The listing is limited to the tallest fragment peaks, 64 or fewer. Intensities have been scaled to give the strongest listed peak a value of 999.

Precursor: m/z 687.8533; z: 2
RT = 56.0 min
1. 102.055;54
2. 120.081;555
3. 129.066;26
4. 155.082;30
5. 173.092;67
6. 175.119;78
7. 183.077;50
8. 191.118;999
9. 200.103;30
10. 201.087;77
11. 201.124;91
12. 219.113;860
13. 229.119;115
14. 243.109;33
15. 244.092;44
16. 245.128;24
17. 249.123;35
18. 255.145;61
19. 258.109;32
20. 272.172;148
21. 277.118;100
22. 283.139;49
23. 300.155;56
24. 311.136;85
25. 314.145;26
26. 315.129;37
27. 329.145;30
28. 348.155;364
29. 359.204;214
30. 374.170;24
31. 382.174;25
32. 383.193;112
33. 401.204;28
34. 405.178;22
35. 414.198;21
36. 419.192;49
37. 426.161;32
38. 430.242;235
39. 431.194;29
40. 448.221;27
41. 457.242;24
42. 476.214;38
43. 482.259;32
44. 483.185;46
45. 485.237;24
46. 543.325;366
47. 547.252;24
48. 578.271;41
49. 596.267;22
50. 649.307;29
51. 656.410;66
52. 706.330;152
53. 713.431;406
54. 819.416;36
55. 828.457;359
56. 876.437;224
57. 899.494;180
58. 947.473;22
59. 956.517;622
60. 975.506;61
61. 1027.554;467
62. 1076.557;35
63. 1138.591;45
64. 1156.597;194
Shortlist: {"AFEAGADGIIASPR": 0.99}
Modifications: none
Error: -1.4 ppm
Bond coverage: 12 of 13
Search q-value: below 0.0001
Protein: Orotidine 5'-phosphate decarboxylase (pyrF, A1AY33)
Location: 147-160
Protein's organism: Paracoccus denitrificans
Measured neutral mass: 1373.692 Da
Residues whose order the peaks leave open: A1-F2
Fragment matches:
1. 102.055;54 immonium E
2. 120.081;555 immonium F
3. 129.066;26 int(AG)
4. 155.082;30 none
5. 173.092;67 int(EA-CO)
6. 175.119;78 y1
7. 183.077;50 int(EA-H2O)
8. 191.118;999 a2
9. 200.103;30 int(AGA)
10. 201.087;77 int(EA)
11. 201.124;91 none
12. 219.113;860 b2
13. 229.119;115 none
14. 243.109;33 none
15. 244.092;44 int(GAD)
16. 245.128;24 none
17. 249.123;35 int(FE-CO)
18. 255.145;61 y2-NH3
19. 258.109;32 int(EAG)
20. 272.172;148 y2
21. 277.118;100 int(FE)
22. 283.139;49 none
23. 300.155;56 none
24. 311.136;85 none
25. 314.145;26 none
26. 315.129;37 int(AGAD)
27. 329.145;30 int(EAGA)
28. 348.155;364 b3
29. 359.204;214 y3
30. 374.170;24 none
31. 382.174;25 none
32. 383.193;112 none
33. 401.204;28 none
34. 405.178;22 int(FEAG)
35. 414.198;21 none
36. 419.192;49 b4
37. 426.161;32 none
38. 430.242;235 y4
39. 431.194;29 none
40. 448.221;27 a5
41. 457.242;24 none
42. 476.214;38 b5
43. 482.259;32 none
44. 483.185;46 none
45. 485.237;24 none
46. 543.325;366 y5
47. 547.252;24 b6
48. 578.271;41 none
49. 596.267;22 none
50. 649.307;29 none
51. 656.410;66 y6
52. 706.330;152 none
53. 713.431;406 y7
54. 819.416;36 none
55. 828.457;359 y8
56. 876.437;224 none
57. 899.494;180 y9
58. 947.473;22 none
59. 956.517;622 y10
60. 975.506;61 none
61. 1027.554;467 y11
62. 1076.557;35 none
63. 1138.591;45 y12-H2O
64. 1156.597;194 y12
Looks chimeric with: DLATVGIGAGQMSR [z=2] - 229.119 is b2, 300.155 is b3, 401.204 is b4, 578.271 is y5, 649.307 is y6, 706.330 is y7, 819.416 is y8, 876.437 is y9, 975.506 is y10, 1076.557 is y11

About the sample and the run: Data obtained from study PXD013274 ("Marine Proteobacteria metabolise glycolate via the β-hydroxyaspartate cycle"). Organism: Paracoccus denitrificans PD1222. Recorded for this sample: strain: PD1222; material: cells; time: mid-exponential phase; extract: SDS lysate, tryptic peptides (SP3). The proteins had been digested by trypsin. What were the spectra measured on? Q Exactive.